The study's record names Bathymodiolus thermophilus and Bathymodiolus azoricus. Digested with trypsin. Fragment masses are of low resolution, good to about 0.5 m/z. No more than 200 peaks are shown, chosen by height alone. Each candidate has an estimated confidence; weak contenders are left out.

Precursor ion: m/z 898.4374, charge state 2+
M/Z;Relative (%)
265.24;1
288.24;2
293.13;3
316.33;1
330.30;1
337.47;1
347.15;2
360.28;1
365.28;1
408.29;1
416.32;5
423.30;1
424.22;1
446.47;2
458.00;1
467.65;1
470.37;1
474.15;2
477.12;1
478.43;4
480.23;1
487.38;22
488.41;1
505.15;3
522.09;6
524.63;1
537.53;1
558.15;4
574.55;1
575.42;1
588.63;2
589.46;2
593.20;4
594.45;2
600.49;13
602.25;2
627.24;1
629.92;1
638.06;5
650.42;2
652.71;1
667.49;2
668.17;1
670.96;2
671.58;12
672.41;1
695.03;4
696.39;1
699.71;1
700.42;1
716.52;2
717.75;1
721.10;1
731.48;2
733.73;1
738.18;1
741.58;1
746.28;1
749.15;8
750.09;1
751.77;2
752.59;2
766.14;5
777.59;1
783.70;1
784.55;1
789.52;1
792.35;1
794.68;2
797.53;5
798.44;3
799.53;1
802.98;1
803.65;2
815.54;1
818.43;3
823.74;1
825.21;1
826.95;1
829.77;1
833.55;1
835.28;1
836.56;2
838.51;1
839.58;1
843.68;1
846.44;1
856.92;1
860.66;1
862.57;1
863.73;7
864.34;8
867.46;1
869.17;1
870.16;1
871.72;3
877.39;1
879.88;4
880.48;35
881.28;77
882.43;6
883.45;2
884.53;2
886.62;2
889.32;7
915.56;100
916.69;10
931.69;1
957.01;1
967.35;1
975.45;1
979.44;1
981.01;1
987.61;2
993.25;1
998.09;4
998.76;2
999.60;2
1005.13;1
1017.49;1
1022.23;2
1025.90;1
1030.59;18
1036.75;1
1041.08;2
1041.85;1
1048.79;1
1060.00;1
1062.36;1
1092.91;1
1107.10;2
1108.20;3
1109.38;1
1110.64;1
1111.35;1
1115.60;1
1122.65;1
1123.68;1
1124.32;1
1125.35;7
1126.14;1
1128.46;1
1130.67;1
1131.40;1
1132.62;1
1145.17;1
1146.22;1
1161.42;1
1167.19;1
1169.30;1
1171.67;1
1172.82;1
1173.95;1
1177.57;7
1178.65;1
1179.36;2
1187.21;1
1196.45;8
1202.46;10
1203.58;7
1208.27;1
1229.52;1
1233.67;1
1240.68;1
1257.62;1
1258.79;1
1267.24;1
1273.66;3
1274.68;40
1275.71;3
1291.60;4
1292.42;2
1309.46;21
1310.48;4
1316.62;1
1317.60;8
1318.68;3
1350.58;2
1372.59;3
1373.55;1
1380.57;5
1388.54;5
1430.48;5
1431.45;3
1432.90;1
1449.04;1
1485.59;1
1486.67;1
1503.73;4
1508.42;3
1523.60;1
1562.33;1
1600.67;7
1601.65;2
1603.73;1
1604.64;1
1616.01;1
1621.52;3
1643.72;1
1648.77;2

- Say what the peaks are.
  b2 (293.13) | y3 (416.32) | y4 (487.38) | y4 M+1 (488.41) | b4-NH3 (505.15) | b4 (522.09) | y5 (600.49) | y11 2+ (638.06) | y6 (671.58) | y6 M+1 (672.41) | y12 2+ (695.03) | b6-NH3 (749.15) | b6-NH3 M+1 (750.09) | b6 (766.14) | y7 (818.43) | b7-NH3 (864.34) | b7 (881.28) | b7 M+1 (882.43) | y8 (915.56) | y8 M+1 (916.69) | y9 (1030.59) | b9 (1125.35) | y10 (1177.57) | y10 M+1 (1178.65) | b10 (1196.45) | y11 (1274.68) | y11 M+1 (1275.71) | b11-H2O (1291.60) | b11-H2O M+1 (1292.42) | b11 (1309.46) | b11 M+1 (1310.48) | b12 (1380.57) | y13 (1503.73) | b14 (1621.52)

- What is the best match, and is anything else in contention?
  YEDNPFDPFAIAQLR
How sure: very high

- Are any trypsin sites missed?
  It has none.

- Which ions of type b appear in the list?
  b2, b4, b6, b7, b9, b10, b11, b12 and b14.